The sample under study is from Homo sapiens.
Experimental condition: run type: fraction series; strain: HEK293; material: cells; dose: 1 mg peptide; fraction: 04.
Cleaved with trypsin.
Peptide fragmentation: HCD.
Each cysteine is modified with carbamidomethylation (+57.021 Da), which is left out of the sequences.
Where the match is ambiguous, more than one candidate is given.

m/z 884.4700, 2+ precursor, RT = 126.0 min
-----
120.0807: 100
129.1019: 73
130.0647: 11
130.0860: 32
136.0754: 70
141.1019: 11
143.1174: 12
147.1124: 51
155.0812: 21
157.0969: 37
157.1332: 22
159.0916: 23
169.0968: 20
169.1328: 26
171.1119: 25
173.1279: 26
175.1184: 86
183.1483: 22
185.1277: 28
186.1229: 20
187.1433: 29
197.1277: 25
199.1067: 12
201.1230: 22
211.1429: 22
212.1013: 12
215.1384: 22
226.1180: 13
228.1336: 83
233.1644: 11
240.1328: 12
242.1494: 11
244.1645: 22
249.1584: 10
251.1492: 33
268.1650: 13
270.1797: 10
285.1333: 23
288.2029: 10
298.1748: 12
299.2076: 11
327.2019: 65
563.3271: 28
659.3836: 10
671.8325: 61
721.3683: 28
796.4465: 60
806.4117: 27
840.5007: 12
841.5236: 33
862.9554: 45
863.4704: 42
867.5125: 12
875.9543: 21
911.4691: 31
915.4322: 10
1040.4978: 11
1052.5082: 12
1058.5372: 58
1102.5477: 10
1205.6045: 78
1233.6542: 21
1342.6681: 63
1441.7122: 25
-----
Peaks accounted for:
imm. F	120.0807
a1	129.1019
internal AV-CO	143.1174
b1	157.0969
internal AL-CO	157.1332
internal AV	171.1119
y1	175.1184
internal AL	185.1277
b2	228.1336
internal AVV	270.1797
internal HF	285.1333
a3	299.2076
b3	327.2019
b5	563.3271
y7	659.3836
y12 2+	671.8325
y13 2+	721.3683
y8	796.4465
y15 2+	806.4117
parent-NH3 2+	875.9543
y9	911.4691
y10	1058.5372
y11	1205.6045
y12	1342.6681
y13	1441.7122
Putative peptide: [Carbamyl]-LAVVHFFDHASAALAR
Estimated confidence: 0.90
Protein's organism: Homo sapiens | Neutral mass: 1766.925 Da